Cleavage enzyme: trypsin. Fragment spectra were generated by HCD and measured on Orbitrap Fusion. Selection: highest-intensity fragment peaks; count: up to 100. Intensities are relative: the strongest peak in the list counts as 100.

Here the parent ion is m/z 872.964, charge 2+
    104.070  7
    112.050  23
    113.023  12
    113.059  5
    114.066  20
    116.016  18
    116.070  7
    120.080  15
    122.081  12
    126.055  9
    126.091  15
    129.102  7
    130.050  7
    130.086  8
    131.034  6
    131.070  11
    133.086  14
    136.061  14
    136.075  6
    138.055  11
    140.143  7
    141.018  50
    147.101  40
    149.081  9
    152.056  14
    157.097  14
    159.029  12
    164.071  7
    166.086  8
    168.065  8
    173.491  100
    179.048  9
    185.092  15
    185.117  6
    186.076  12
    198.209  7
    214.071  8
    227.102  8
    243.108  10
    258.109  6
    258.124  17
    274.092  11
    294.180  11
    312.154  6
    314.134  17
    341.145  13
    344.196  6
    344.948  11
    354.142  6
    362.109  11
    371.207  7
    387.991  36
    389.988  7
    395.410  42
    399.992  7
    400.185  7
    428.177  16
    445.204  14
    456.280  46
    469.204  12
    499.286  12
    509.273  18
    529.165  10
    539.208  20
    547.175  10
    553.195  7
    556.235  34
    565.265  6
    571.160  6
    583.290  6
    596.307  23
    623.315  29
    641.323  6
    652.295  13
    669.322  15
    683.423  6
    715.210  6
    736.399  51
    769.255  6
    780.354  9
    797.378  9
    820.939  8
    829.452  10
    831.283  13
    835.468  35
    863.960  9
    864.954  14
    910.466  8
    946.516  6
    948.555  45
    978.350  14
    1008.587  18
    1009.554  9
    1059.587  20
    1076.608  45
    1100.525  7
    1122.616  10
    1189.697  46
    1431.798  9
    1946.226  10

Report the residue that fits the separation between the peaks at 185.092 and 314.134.
The separation is 129.042, consistent with glutamate (E) at residue mass 129.043.

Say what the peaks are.
immonium F at 120.08 | y1-H2O at 129.10 | y1-NH3 at 130.09 | a2 at 157.10 | b2 at 185.09 | y2 at 294.18 | b3 at 314.13 | internal-PEN at 341.15 | a4 at 400.19 | b4 at 428.18 | internal-PENQ at 469.20 | y4 at 509.27 | b5-NH3 at 539.21 | b5 at 556.24 | y5 at 623.32 | a6 at 641.32 | b6-NH3 at 652.30 | b6 at 669.32 | y6 at 736.40 | b7-NH3 at 780.35 | b7 at 797.38 | y14-NH3^2 at 820.94 | y14^2 at 829.45 | y7 at 835.47 | parent-H2O^2 at 863.96 | b8 at 910.47 | y8 at 948.56 | y9-NH3 at 1059.59 | y9 at 1076.61 | b10 at 1122.62 | y10 at 1189.70 | y12 at 1431.80

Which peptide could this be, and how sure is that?
1. SPENQLQLVINSQFK (confidence 0.99)

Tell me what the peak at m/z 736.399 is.
At m/z 736.399: y6, corresponding to the last 6 residues (INSQFK), charge 1+.

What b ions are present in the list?
b2, b3, b4, b5, b6, b7, b8 and b10.